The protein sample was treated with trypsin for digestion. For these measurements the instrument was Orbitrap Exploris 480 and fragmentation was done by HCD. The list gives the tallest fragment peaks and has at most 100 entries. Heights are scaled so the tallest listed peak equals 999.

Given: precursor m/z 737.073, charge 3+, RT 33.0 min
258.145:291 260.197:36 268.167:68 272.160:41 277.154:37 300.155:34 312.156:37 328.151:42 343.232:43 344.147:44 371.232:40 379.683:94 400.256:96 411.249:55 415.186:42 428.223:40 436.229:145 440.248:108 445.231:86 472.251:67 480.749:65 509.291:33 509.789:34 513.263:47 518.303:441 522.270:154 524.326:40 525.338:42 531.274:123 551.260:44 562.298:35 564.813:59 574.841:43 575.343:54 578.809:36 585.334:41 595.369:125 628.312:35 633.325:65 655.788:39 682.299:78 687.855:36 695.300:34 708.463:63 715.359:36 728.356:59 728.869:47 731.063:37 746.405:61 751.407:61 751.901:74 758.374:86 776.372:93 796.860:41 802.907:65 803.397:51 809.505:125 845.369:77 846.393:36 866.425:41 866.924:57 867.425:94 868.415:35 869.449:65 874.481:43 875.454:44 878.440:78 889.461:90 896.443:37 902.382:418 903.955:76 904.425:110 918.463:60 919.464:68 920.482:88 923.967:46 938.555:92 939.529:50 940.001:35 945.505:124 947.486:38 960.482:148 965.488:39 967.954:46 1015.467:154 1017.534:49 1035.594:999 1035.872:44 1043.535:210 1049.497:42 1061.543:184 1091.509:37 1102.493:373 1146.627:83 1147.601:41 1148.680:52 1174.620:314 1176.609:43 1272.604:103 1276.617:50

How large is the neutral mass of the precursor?
2208.197 Da, calculated as (m/z − 1.00728) × 3.

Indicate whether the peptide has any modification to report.
No modifications to list.

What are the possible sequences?
ARAENFSLATLPETLALVHR (near certain, 99%)

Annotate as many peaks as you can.
SLA internal: 272.160
PET internal: 328.151
b7-18^2+: 379.683
y3: 411.249
b4: 428.223
b8-18^2+: 436.229
b8^2+: 445.231
b9^2+: 480.749
y9-18^2+: 509.291
y9-17^2+: 509.789
y9^2+: 518.303
b10-18^2+: 522.270
y4: 524.326
b10^2+: 531.274
y10^2+: 574.841
y10^2+ iso1: 575.343
b11-18^2+: 578.809
y5: 595.369
y6: 708.463
precursor-18^3+: 731.063
b7: 776.372
y7: 809.505
b8: 889.461
y8: 938.555
b9: 960.482
y9: 1035.594
b10-18: 1043.535
b10: 1061.543
a11: 1146.627
y10: 1148.680
b11: 1174.620

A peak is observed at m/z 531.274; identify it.
The peak at m/z 531.274 is assigned to b10^2+, which represents the first 10 residues (ARAENFSLAT), charge 2+.

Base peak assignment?
Peak at m/z 1035.594, assigned y9: the last 9 residues (PETLALVHR), charge 1+.

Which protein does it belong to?
Peptidase, U32 family (MXAN_5839, Q1D047), residues 41 to 60.

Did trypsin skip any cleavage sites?
It contains 1, located after R2.